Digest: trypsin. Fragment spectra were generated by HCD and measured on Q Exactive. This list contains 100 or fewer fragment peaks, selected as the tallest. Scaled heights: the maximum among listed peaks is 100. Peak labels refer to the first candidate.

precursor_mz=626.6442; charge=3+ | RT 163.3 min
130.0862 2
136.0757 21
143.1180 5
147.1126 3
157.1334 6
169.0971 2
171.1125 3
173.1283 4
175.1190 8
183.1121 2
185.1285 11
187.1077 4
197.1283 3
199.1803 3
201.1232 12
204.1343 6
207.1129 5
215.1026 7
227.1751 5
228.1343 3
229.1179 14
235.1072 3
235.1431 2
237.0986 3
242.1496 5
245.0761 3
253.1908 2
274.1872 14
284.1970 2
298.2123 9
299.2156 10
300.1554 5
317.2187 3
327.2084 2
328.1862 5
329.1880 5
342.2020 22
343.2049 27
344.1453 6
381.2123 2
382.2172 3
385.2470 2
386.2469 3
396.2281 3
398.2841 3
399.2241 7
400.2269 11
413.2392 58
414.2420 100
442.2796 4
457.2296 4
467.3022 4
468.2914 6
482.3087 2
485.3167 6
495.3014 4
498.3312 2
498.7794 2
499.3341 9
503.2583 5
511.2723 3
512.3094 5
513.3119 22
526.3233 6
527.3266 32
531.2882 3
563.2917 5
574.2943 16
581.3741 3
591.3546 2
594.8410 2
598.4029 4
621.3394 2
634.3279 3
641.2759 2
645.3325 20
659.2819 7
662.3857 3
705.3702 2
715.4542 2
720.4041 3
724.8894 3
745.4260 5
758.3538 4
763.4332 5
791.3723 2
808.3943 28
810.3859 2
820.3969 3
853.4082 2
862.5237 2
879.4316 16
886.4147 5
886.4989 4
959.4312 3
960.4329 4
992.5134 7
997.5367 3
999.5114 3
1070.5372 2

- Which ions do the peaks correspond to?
  136.0757 is immonium Y; 175.1190 is y1; 187.1077 is a2; 215.1026 is b2; 274.1872 is y2; 344.1453 is b3; 457.2296 is b4; 503.2583 is y4; 574.2943 is y5; 641.2759 is b6-H2O; 645.3325 is y6; 659.2819 is b6; 758.3538 is b7; 791.3723 is y7-NH3; 808.3943 is y7; 879.4316 is y8; 886.4147 is b8; 992.5134 is y9; 1070.5372 is b10

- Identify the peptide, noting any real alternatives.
  VDELSDVQLAYAANDVR
Estimated confidence: firm, 99%
Next best: n/a

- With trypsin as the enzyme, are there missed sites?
  No site was missed.

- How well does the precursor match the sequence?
  From the calculated m/z, 626.6462, an error of -3.1 ppm follows.